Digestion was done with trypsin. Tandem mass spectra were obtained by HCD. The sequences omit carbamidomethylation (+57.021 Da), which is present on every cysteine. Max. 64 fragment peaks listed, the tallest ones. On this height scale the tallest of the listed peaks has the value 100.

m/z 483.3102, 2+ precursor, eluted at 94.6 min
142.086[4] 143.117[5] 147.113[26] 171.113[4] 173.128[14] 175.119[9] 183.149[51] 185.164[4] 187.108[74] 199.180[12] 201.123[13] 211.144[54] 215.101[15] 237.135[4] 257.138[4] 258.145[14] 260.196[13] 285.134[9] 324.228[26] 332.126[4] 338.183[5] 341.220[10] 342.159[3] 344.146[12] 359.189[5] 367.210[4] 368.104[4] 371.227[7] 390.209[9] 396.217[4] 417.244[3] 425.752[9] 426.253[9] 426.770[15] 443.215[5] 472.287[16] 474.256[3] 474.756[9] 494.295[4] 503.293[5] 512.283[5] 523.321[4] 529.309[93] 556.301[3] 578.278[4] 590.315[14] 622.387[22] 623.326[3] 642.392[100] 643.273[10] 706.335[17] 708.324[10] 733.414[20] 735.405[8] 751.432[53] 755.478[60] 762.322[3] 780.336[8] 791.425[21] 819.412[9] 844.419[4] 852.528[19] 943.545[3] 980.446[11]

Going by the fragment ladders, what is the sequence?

Precursor record: m/z 483.3102 | charge 2+ | neutral mass 964.606 Da.

y-ion ladder, read starting at the C-terminus, from H2O plus a proton (19.018):
y1 175.119: +156.101 = R
y(n) 472.287: +297.168 = a gap, not read here
y(n) 529.309: +57.022 = G
y(n) 642.392: +113.083 = L/I
y(n) 755.478: +113.086 = L/I
y(n) 852.528: +97.050 = P
Spacing between the final y ion and MH+: 113.09 = L/I

Series: b; read from: N-terminus; start: a proton (1.007):
b2 211.144: +210.137 = possibly L/I + P
b3 324.228: +113.084 = L/I

Combined: LPLLG<gap 297.168>R. These steps give only the mass of each gap. Each L may be isoleucine.

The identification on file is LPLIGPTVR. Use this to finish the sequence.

297.168 = PTV (calculated 297.169)
The whole peptide comes to 964.607 Da, against 964.606 measured.

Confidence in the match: confident
Ions assigned: y6 at 642.392; y5 at 529.309; y7 at 755.478; b2 at 211.144; a2 at 183.149; b3 at 324.228; y8 at 852.528; y4 at 472.287; y8(2+) at 426.770; int. TV-28 at 173.128; int. TV at 201.123; y1 at 175.119; y5-17 at 512.283; int. IG-28 at 143.117; int. IG at 171.113